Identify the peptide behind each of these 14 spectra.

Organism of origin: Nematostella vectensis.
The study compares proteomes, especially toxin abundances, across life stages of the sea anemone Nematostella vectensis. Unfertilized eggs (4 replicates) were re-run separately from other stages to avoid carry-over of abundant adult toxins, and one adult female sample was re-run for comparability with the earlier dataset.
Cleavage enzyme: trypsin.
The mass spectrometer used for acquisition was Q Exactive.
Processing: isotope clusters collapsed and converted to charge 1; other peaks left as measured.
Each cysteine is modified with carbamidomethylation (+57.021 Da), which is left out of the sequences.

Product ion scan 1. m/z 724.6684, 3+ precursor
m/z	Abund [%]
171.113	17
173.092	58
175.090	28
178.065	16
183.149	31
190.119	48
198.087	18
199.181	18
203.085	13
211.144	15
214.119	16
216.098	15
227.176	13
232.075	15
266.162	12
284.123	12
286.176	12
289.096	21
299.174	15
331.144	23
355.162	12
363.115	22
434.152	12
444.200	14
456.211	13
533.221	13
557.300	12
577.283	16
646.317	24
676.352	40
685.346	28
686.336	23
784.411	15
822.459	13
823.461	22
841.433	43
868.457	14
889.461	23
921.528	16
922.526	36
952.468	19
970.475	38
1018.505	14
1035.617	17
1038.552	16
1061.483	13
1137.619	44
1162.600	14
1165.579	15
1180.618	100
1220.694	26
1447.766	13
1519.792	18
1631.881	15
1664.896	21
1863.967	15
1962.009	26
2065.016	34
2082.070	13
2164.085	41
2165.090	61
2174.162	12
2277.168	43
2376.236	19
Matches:
1. AAAYEQMNQFENVVEEATK	0.90
Modifications: none
Cleavages seen: 6 of 18
Precursor neutral mass: 2170.983 Da
Residues whose order the peaks leave open: Y4-Q9, N12-V13, E15-K19
Fragment assignments: {"b3": 214.119, "y5": 577.283, "y6": 676.352, "y8": 889.461, "y9": 1018.505, "y10": 1165.579}

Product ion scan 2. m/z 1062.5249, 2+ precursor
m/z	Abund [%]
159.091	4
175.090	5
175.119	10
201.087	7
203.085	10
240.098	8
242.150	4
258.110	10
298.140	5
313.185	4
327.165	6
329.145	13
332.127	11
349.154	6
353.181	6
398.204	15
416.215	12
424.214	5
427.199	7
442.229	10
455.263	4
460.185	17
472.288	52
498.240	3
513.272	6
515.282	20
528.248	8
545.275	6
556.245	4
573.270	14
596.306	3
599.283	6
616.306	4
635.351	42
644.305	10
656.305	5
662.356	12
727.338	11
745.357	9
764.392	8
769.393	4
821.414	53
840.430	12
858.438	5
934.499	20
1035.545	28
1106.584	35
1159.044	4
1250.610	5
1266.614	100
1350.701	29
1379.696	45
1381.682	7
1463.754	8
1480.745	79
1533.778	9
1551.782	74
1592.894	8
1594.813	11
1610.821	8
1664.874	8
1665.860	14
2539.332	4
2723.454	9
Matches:
1. MAEQLATLCATLGEYPSIR	0.99
Modifications: only the fixed ones
Cleavages seen: 15 of 18
Precursor neutral mass: 2123.035 Da
Residues whose order the peaks leave open: M1-A2, P16-I18
Fragment assignments: {"a2": 175.090, "y1": 175.119, "AE internal": 201.087, "b2": 203.085, "EQ-H2O internal": 240.098, "QL internal": 242.150, "EQ internal": 258.110, "QLA internal": 313.185, "AEQ internal": 329.145, "b3": 332.127, "AEQL internal": 442.229, "y4-NH3": 455.263, "b4": 460.185, "y4": 472.288, "a5": 545.275, "b5-NH3": 556.245, "b5": 573.270, "y5": 635.351, "b6": 644.305, "b7-H2O": 727.338, "b7": 745.357, "y6": 764.392, "y7": 821.414, "b8-H2O": 840.430, "b8": 858.438, "y8": 934.499, "y9": 1035.545, "y10": 1106.584, "y11": 1266.614, "y12": 1379.696, "y13": 1480.745, "y14-H2O": 1533.778, "y14": 1551.782, "y15": 1664.874}

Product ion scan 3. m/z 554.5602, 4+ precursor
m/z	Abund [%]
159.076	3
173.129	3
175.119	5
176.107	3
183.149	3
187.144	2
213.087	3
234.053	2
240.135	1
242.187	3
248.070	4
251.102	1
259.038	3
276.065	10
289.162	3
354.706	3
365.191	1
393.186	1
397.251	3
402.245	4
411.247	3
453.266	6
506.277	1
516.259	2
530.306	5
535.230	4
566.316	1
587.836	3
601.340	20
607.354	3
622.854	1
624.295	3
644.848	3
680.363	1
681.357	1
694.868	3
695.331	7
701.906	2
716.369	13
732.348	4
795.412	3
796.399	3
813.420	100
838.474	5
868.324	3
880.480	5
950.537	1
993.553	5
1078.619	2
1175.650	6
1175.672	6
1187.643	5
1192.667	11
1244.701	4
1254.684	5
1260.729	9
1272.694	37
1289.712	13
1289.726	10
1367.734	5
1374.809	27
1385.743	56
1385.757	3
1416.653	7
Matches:
1. LKHVETLEKNPLPDAQNIR	0.99
Modifications: none
Cleavages seen: 14 of 18
Precursor neutral mass: 2214.212 Da
Residues whose order the peaks leave open: L1-K2, H3-E5, N17-I18
Fragment assignments: {"y1": 175.119, "PD internal": 213.087, "b2": 242.187, "b6^2": 354.706, "y3": 402.245, "b7^2": 411.247, "y4": 530.306, "b10-H2O^2": 587.836, "y5": 601.340, "b5": 607.354, "b12^2": 701.906, "y6": 716.369, "y7-H2O": 795.412, "y7-NH3": 796.399, "y7": 813.420, "b8": 950.537, "b9": 1078.619, "b10-NH3": 1175.650, "b10": 1192.667, "b11-NH3": 1272.694, "b11": 1289.726}

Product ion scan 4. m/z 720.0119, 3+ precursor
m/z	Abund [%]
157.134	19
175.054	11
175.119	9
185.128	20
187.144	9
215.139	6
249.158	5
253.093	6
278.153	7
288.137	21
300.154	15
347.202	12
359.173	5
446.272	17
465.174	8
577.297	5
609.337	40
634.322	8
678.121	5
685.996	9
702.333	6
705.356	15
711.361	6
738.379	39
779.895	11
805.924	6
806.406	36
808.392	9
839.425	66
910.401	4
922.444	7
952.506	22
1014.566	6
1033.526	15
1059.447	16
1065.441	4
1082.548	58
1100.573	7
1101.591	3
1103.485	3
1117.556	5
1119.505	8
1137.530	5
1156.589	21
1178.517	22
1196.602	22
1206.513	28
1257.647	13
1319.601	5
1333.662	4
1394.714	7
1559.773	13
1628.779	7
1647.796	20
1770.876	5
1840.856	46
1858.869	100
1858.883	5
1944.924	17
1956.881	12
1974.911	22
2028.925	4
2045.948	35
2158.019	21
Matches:
1. IADPDHDHTGFLTEYVATR	0.99
Modifications: none
Cleavages seen: 13 of 18
Precursor neutral mass: 2157.014 Da
Residues whose order the peaks leave open: I1-A2, P4-D7, A17-T18
Fragment assignments: {"a2": 157.134, "y1": 175.119, "b2": 185.128, "LT-CO internal": 187.144, "LT internal": 215.139, "DH internal": 253.093, "b3": 300.154, "y3": 347.202, "y4": 446.272, "DPDH internal": 465.174, "y5": 609.337, "y6": 738.379, "y7": 839.425, "y8": 952.506, "b10": 1059.447, "y9-NH3": 1082.548, "y10": 1156.589, "a11": 1178.517, "b11": 1206.513, "y11": 1257.647, "b12": 1319.601, "y12": 1394.714, "y14-H2O": 1628.779, "y16-H2O": 1840.856, "y16": 1858.869, "y17-NH3": 1956.881, "parent": 2158.019}

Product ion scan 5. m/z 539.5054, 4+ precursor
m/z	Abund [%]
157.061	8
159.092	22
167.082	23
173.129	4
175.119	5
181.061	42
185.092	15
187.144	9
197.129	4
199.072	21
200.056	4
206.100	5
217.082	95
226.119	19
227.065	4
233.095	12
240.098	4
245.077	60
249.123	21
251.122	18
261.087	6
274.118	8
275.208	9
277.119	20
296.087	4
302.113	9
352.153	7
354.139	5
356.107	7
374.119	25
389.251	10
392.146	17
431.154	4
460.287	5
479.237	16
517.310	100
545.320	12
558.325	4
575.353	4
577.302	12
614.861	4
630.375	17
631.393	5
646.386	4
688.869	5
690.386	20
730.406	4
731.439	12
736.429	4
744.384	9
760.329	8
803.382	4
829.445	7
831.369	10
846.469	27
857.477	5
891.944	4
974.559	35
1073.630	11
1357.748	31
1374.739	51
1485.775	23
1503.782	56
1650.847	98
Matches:
1. DEEMFEDWVKDTIGANKK	0.99
Modifications: none
Cleavages seen: 13 of 17
Precursor neutral mass: 2153.992 Da
Residues whose order the peaks leave open: D1-E2, D7-W8, T12-I13
Fragment assignments: {"imm(W)": 159.092, "a2": 217.082, "b2-H2O": 227.065, "b2": 245.077, "FE-CO internal": 249.123, "DW-CO internal": 274.118, "y2": 275.208, "FE internal": 277.119, "DW internal": 302.113, "b3-H2O": 356.107, "b3": 374.119, "y3": 389.251, "FED internal": 392.146, "EDW internal": 431.154, "y4": 460.287, "y5": 517.310, "y7": 731.439, "y8-NH3": 829.445, "y8": 846.469, "y9": 974.559, "y10": 1073.630, "y12": 1374.739, "y13-H2O": 1485.775, "y13": 1503.782, "y14": 1650.847}

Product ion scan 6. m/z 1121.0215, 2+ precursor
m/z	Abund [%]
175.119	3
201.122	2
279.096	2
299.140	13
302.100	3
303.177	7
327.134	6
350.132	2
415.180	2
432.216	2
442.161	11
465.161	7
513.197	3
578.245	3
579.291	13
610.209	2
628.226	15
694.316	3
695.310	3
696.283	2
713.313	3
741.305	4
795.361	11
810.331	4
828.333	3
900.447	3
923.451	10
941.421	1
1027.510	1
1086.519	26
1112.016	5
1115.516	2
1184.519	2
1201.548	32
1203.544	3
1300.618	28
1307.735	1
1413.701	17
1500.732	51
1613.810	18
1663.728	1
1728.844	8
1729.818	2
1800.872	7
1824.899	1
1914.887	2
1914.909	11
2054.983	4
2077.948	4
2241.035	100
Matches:
1. YYDADISLVDYKTDFEGAR	0.99
Modifications: none
Cleavages seen: 17 of 18
Precursor neutral mass: 2240.028 Da
Residues whose order the peaks leave open: G17-A18
Fragment assignments: {"y1": 175.119, "IS internal": 201.122, "YD internal": 279.096, "a2": 299.140, "DAD internal": 302.100, "y3": 303.177, "b2": 327.134, "YDA internal": 350.132, "DADI internal": 415.180, "y4": 432.216, "b3": 442.161, "YDAD internal": 465.161, "b4": 513.197, "y5": 579.291, "b5-H2O": 610.209, "b5": 628.226, "y6": 694.316, "a6": 713.313, "b6": 741.305, "y7": 795.361, "b7-H2O": 810.331, "b7": 828.333, "y16^2": 900.447, "y8": 923.451, "b8": 941.421, "y9": 1086.519, "parent-H2O^2": 1112.016, "y10-NH3": 1184.519, "y10": 1201.548, "y11": 1300.618, "y12": 1413.701, "y13": 1500.732, "y14": 1613.810, "y15": 1728.844, "y17": 1914.909, "y18": 2077.948, "parent": 2241.035}

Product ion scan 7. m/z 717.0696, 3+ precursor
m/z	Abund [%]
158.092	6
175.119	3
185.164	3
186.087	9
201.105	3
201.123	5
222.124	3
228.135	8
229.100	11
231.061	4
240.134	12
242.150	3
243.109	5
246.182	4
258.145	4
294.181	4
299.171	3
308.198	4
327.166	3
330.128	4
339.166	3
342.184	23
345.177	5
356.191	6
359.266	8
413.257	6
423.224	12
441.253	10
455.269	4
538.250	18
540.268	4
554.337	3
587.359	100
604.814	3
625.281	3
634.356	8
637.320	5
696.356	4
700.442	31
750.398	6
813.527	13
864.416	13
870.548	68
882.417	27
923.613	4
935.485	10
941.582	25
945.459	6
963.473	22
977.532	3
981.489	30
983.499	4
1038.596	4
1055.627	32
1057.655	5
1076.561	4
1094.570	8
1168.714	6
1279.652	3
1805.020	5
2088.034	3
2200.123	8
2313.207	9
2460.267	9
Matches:
1. EKSPPIDDVINAGLIPMLVK	0.99
Modifications: none
Cleavages seen: 12 of 19
Precursor neutral mass: 2148.187 Da
Residues whose order the peaks leave open: E1-K2, P4-D8, P16-M17, V19-K20
Fragment assignments: {"NA-CO internal": 158.092, "NA internal": 186.087, "PM-CO internal": 201.105, "IN internal": 228.135, "PM internal": 229.100, "DD internal": 231.061, "b2-H2O": 240.134, "AGL internal": 242.150, "NAG internal": 243.109, "y2": 246.182, "b2": 258.145, "y5^2": 294.181, "INA internal": 299.171, "PPI internal": 308.198, "b3-H2O": 327.166, "DDV internal": 330.128, "IPM internal": 342.184, "b3": 345.177, "INAG internal": 356.191, "y3": 359.266, "PPID internal": 423.224, "PMLV internal": 441.253, "LIPM internal": 455.269, "PPIDD internal": 538.250, "PIDDV internal": 540.268, "y5": 587.359, "b11^2": 604.814, "b6-H2O": 634.356, "PPIDDV internal": 637.320, "y6": 700.442, "y7": 813.527, "b8-H2O": 864.416, "y8": 870.548, "b8": 882.417, "y9": 941.582, "b9-H2O": 963.473, "b9": 981.489, "y10-NH3": 1038.596, "y10": 1055.627, "b10-H2O": 1076.561, "b10": 1094.570, "y11": 1168.714, "b12": 1279.652, "y17": 1805.020}

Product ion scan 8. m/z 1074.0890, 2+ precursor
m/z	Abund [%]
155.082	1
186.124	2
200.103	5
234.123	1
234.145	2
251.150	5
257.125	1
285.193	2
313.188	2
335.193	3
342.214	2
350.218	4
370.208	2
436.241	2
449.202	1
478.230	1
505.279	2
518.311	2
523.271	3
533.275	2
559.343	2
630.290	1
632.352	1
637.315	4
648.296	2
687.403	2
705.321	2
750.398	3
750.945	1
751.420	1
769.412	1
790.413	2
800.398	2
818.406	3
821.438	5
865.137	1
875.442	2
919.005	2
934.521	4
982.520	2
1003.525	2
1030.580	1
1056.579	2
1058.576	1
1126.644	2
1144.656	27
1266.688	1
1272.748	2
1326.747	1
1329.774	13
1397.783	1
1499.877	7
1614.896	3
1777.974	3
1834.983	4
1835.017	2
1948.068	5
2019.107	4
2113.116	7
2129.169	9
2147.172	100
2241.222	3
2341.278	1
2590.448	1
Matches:
1. GAALGYDGLGKPILALNSTTSK	0.99
Modifications: none
Cleavages seen: 18 of 21
Precursor neutral mass: 2146.163 Da
Residues whose order the peaks leave open: G1-A2, P12-I13, S21-K22
Fragment assignments: {"GK internal": 186.124, "b3": 200.103, "y2": 234.145, "a4": 285.193, "b4": 313.188, "y3": 335.193, "a5": 342.214, "b5": 370.208, "y4": 436.241, "LGYD internal": 449.202, "a6": 505.279, "y5": 523.271, "b6": 533.275, "b7-H2O": 630.290, "y6": 637.315, "b7": 648.296, "b8": 705.321, "y7": 750.398, "a9": 790.413, "b9-H2O": 800.398, "b9": 818.406, "y8": 821.438, "y9": 934.521, "b11": 1003.525, "y10-NH3": 1030.580, "y11-H2O": 1126.644, "y11": 1144.656, "y12": 1272.748, "b14": 1326.747, "y13": 1329.774, "b15": 1397.783, "y15": 1499.877, "y16": 1614.896, "y17": 1777.974, "y18": 1834.983, "y19": 1948.068, "y20": 2019.107, "parent": 2147.172}

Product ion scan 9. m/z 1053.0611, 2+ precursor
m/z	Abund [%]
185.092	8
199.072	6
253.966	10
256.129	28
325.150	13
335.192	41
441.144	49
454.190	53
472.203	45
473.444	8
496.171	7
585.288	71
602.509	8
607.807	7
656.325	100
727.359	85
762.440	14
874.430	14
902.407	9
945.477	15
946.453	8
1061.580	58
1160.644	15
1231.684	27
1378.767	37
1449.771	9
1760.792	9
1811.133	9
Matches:
1. (ac)-AAASELAAFAVGEISQVLSTK	0.99
Modifications: acetylation on the N-terminus
Cleavages seen: 11 of 20
Precursor neutral mass: 2104.108 Da
Residues whose order the peaks leave open: A1-A2, S4-E5, G12-I14, S15-L18, S19-K21
Fragment assignments: {"b2": 185.092, "b3": 256.129, "b4-H2O": 325.150, "y3": 335.192, "b5-H2O": 454.190, "b5": 472.203, "b6": 585.288, "b7": 656.325, "b8": 727.359, "y7": 762.440, "b9": 874.430, "b10": 945.477, "y10": 1061.580, "y11": 1160.644, "y12": 1231.684, "y13": 1378.767, "y14": 1449.771}

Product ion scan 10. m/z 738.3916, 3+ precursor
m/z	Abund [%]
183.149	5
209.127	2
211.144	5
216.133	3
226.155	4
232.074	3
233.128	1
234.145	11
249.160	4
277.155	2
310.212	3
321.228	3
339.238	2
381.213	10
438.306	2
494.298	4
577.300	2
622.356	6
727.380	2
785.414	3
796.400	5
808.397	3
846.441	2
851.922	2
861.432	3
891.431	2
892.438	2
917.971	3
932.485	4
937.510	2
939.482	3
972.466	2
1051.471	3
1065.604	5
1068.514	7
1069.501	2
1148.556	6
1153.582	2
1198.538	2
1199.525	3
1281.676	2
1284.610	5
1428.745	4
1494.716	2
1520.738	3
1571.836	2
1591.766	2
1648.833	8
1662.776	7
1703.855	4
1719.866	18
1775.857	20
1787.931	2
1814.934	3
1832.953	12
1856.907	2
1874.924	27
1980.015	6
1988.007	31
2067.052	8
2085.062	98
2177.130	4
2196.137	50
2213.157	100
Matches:
1. KPLVINREDSEFYGALFSK	0.99
Modifications: none
Cleavages seen: 14 of 18
Precursor neutral mass: 2212.153 Da
Residues whose order the peaks leave open: N6-D9, S10-E11
Fragment assignments: {"b2-NH3": 209.127, "b4-NH3^2": 211.144, "y2-H2O": 216.133, "b2": 226.155, "y2": 234.145, "PLV internal": 310.212, "b3-H2O": 321.228, "b3": 339.238, "y3": 381.213, "b4": 438.306, "y4": 494.298, "y6": 622.356, "y7": 785.414, "b13^2": 796.400, "b15-NH3^2": 851.922, "y8": 932.485, "b9": 1065.604, "y10": 1148.556, "b11": 1281.676, "b12": 1428.745, "b14": 1648.833, "y14": 1662.776, "b15": 1719.866, "y15": 1775.857, "b16-H2O": 1814.934, "b16": 1832.953, "y16-H2O": 1856.907, "y16": 1874.924, "b17": 1980.015, "y17": 1988.007, "b18": 2067.052, "y18": 2085.062, "parent": 2213.157}

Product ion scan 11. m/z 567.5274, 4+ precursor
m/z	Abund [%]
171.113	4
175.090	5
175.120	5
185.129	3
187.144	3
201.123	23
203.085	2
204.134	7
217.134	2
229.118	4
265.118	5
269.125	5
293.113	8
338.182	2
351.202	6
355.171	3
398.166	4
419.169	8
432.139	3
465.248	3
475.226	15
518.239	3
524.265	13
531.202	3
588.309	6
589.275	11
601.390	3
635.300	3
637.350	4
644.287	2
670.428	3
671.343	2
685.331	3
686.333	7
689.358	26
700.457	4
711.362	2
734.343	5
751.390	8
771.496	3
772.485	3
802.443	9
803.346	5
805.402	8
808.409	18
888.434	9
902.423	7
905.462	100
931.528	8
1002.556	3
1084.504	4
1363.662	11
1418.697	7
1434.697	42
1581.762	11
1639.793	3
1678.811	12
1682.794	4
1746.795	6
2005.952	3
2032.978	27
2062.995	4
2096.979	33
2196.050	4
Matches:
1. AVM(ox)RDPFAMRPFFGYNFGK	0.98
Modifications: oxidation on M3
Cleavages seen: 12 of 18
Precursor neutral mass: 2266.080 Da
Residues whose order the peaks leave open: M3-D5, R10-F13, G18-K19
Fragment assignments: {"b2": 171.113, "y2": 204.134, "b4-NH3^2": 229.118, "y3": 351.202, "M(ox)RD internal": 419.169, "y4": 465.248, "b9^2": 518.239, "b5": 589.275, "y6": 685.331, "b6": 686.333, "y11": 1363.662, "y12": 1434.697, "y13": 1581.762, "b14": 1639.793, "y14": 1678.811, "y17-CH4SO": 2032.978, "y17": 2096.979, "y18": 2196.050}

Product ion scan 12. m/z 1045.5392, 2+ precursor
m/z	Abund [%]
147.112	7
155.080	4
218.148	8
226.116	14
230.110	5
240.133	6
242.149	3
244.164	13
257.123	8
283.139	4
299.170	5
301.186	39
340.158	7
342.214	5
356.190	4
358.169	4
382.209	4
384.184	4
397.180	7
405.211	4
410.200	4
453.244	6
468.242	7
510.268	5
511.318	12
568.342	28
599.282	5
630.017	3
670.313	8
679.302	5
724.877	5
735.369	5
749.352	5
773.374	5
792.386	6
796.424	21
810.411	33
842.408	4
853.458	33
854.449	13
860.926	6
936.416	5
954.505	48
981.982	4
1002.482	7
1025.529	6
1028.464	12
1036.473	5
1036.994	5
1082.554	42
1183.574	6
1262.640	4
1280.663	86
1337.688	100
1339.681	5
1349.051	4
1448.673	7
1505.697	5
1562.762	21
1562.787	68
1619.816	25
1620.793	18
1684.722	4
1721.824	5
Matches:
1. GAIGATGPQGPTGATGPMGPIGPK	0.99
Modifications: none
Cleavages seen: 17 of 23
Precursor neutral mass: 2089.064 Da
Residues whose order the peaks leave open: G1-I3, P8-Q9, P11-T12, P17-M18, P20-I21
Fragment assignments: {"y1": 147.112, "GP internal": 155.080, "PQ internal": 226.116, "b3": 242.149, "y2": 244.164, "GPQ internal": 283.139, "b4": 299.170, "y3": 301.186, "GPQG internal": 340.158, "TGPQ internal": 384.184, "b6-H2O": 453.244, "b7-H2O": 510.268, "y5": 511.318, "y6": 568.342, "b9-H2O": 735.369, "y17-NH3^2": 773.374, "b10-H2O": 792.386, "y8": 796.424, "b10": 810.411, "y9": 853.458, "y19^2": 860.926, "y10": 954.505, "y11": 1025.529, "y12": 1082.554, "y14-H2O": 1262.640, "y14": 1280.663, "y15": 1337.688, "b18-NH3": 1505.697, "y17": 1562.787, "y18": 1619.816}

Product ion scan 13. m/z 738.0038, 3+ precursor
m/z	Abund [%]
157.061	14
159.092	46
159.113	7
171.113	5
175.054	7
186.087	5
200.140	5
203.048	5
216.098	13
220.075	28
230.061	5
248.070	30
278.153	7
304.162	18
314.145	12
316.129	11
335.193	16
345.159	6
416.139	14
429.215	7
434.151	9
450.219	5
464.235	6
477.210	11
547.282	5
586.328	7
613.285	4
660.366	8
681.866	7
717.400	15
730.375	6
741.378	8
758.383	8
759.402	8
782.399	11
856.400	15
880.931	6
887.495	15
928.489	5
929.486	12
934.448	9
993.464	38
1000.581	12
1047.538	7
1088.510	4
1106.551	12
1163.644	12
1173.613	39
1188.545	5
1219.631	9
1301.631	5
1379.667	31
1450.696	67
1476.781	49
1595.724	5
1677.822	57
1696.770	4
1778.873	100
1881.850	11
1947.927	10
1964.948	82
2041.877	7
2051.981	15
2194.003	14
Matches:
1. CSWTNIACLLHDKYDSTK	0.90
Modifications: only the fixed ones
Cleavages seen: 15 of 17
Precursor neutral mass: 2210.990 Da
Residues whose order the peaks leave open: S16-K18
Fragment assignments: {"y3-H2O^2": 159.092, "TN internal": 216.098, "a2": 220.075, "b2-H2O": 230.061, "b2": 248.070, "y3": 335.193, "IAC internal": 345.159, "b3-H2O": 416.139, "b3": 434.151, "y4": 450.219, "y5": 613.285, "y6": 741.378, "y13^2": 782.399, "y7": 856.400, "y15-H2O^2": 880.931, "y8": 993.464, "y9": 1106.551, "y10": 1219.631, "y11": 1379.667, "y12": 1450.696, "y14": 1677.822, "y15": 1778.873, "y16-NH3": 1947.927, "y16": 1964.948, "y17": 2051.981}

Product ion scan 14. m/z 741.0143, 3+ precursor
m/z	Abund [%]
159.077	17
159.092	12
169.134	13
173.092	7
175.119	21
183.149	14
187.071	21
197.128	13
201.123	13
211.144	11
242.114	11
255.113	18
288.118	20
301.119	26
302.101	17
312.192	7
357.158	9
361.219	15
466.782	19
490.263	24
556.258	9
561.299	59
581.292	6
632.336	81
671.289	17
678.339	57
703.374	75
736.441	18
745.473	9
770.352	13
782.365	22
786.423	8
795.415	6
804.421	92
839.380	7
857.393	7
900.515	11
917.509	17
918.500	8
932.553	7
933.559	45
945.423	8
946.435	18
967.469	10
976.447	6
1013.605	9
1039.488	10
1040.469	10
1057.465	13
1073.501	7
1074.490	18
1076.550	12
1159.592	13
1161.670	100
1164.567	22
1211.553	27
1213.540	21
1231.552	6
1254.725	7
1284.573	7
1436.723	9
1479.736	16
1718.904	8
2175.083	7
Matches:
1. DATPLTEDDVSCLTAAAESVR	0.99
Modifications: only the fixed ones
Cleavages seen: 11 of 20
Precursor neutral mass: 2220.021 Da
Residues whose order the peaks leave open: D1-A2, P4-V10, S11-C12, S19-V20
Fragment assignments: {"a2": 159.077, "AT internal": 173.092, "y1": 175.119, "PL-CO internal": 183.149, "b2": 187.071, "PL internal": 211.144, "b3": 288.118, "TPL internal": 312.192, "y3": 361.219, "y4": 490.263, "PLTED internal": 556.258, "y5": 561.299, "b6-H2O": 581.292, "y6": 632.336, "PLTEDD internal": 671.289, "y7": 703.374, "y8": 804.421, "y9": 917.509, "y18^2": 967.469, "b10": 1057.465, "y11": 1164.567}